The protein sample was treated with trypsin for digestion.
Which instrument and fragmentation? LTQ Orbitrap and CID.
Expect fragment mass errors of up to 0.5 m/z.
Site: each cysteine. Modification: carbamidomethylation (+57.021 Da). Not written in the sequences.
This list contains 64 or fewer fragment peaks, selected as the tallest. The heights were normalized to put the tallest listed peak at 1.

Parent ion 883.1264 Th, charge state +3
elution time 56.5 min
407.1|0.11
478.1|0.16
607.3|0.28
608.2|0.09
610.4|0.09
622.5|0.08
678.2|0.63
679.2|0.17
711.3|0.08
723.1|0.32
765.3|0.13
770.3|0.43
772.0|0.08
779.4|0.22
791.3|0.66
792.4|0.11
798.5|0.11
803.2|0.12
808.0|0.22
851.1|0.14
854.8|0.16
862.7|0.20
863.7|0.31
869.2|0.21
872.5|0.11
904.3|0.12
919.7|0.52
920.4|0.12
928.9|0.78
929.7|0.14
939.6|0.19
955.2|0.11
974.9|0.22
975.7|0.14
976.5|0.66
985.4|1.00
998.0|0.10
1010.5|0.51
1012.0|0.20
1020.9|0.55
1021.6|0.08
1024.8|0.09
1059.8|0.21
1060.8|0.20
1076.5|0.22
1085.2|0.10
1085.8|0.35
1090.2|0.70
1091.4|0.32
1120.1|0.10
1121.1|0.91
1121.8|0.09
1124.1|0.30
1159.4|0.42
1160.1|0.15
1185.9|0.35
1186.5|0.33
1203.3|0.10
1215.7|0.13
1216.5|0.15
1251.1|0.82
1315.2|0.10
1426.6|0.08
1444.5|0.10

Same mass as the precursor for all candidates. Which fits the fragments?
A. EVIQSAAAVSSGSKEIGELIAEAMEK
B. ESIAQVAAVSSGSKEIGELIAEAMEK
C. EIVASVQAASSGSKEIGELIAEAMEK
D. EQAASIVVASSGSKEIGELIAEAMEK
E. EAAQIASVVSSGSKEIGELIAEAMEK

The answer is ESIAQVAAVSSGSKEIGELIAEAMEK, option B. Ion types: b and y; matched: 27 for A, 31 for B, 25 for C, 28 for D and 26 for E.

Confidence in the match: firm
Fragment matches: 407.1 -> y3, 478.1 -> y4, 607.3 -> y5, 608.2 -> y5 M+1, 678.2 -> y6, 679.2 -> y6 M+1, 723.1 -> b15^2, 765.3 -> y14-H2O^2, 770.3 -> b8, 779.4 -> b16^2, 791.3 -> y7, 792.4 -> y7 M+1, 803.2 -> y15^2, 808.0 -> b17^2, 872.5 -> b18^2, 904.3 -> y8, 920.4 -> b19-NH3^2 or b19-H2O^2, 928.9 -> b19^2, 939.6 -> y18^2, 974.9 -> y19^2, 976.5 -> b20-H2O^2, 985.4 -> b20^2, 1010.5 -> y20^2, 1012.0 -> b21-H2O^2, 1020.9 -> b21^2, 1076.5 -> b22-H2O^2, 1085.8 -> b22^2, 1121.1 -> b23^2, 1124.1 -> y22^2, 1159.4 -> y23^2, 1186.5 -> b24^2, 1216.5 -> y24^2, 1251.1 -> b25^2